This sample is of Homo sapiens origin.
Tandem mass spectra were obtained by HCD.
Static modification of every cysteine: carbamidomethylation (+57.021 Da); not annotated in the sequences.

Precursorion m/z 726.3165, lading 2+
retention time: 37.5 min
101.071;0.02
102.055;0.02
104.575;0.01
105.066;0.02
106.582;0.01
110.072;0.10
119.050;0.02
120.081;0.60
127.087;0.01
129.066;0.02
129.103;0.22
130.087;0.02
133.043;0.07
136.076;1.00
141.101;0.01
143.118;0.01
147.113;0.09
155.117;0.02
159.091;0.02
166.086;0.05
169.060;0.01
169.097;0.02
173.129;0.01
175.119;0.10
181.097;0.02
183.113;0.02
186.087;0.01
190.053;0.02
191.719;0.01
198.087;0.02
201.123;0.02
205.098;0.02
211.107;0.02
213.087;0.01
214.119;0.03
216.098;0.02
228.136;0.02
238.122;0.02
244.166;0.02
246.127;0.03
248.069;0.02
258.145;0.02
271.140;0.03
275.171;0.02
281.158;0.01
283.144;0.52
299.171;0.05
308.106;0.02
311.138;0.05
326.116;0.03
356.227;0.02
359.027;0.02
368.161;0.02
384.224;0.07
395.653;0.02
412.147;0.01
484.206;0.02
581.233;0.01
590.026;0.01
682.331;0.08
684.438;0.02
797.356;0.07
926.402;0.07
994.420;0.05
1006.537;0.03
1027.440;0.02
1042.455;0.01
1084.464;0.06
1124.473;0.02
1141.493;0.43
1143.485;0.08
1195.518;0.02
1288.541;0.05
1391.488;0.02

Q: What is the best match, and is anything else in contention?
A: YFGGTEDRLSCF
Assignment confidence: almost certain, 99%
Runners-up: n/a

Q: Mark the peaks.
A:
| m/z | ion |
|---|---|
| 102.055 | E immonium |
| 120.081 | F immonium |
| 133.043 | C(cam) immonium |
| 136.076 | Y immonium |
| 166.086 | y1 |
| 173.129 | internal LS-CO |
| 183.113 | internal LS-H2O |
| 198.087 | internal GGT-H2O |
| 201.123 | internal LS |
| 205.098 | internal FG |
| 216.098 | internal GGT |
| 248.069 | internal SC |
| 283.144 | a2 |
| 308.106 | y2-H2O |
| 311.138 | b2 |
| 326.116 | y2 |
| 368.161 | b3 |
| 682.331 | y5 |
| 797.356 | y6 |
| 926.402 | b8 |
| 1027.440 | y8 |
| 1084.464 | y9 |
| 1124.473 | y10-NH3 |
| 1141.493 | y10 |
| 1288.541 | y11 |

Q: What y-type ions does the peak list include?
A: y1, y2, y5, y6, y8, y9, y10 and y11.

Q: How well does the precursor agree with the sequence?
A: The m/z calculates to 726.3166, so the error is -0.2 ppm.

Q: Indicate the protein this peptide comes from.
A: Fascin (FSCN1, Q16658), residues 111 to 122.

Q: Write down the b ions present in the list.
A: b2, b3 and b8.